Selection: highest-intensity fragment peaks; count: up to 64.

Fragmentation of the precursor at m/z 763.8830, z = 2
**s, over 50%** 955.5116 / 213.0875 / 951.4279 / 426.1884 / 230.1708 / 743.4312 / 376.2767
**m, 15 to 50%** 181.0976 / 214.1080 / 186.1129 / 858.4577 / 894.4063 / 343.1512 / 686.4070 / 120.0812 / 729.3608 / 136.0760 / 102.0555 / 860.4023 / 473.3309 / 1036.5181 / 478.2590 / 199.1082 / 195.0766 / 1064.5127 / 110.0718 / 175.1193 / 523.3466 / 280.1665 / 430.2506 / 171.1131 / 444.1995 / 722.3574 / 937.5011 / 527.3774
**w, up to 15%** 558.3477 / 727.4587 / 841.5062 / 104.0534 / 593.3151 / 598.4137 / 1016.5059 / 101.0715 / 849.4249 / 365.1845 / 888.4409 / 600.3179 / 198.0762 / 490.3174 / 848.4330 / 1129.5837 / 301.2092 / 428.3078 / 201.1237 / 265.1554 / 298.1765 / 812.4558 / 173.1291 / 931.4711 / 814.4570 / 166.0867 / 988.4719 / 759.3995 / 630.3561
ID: (+229.16)-AEYEGDGIPTVF (firm)
Modified residues: a TMT 6/10/11-plex tag on the N-terminus | Theoretical neutral mass: 1525.7503 Da | Mass error: +0.7 ppm | Explained intensity: 25% | Cleavage: one end was not made by the enzyme | Order not shown by the fragments: G5-D6, P9-T10
Fragment matches: b7 (951.4279) | intact tag (230.1708) | b6 (894.4063) | immonium F (120.0812) | immonium Y (136.0760) | immonium E (102.0555) | a8 (1036.5181) | b8 (1064.5127) | b2 (430.2506) | b4 (722.3574) | b3 (593.3151) | b1 (301.2092) | y2 (265.1554) | y1 (166.0867)

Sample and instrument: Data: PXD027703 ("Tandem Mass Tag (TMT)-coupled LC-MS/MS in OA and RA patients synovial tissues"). Sample species: Homo sapiens. The sample: run type: fraction series; material: synovial tissue; mixed groups: rheumatoid arthritis pools and osteoarthritis pools; extract: high pH reversed-phase peptide fraction. For digestion, trypsin was used. Which instrument and fragmentation? Q Exactive and HCD.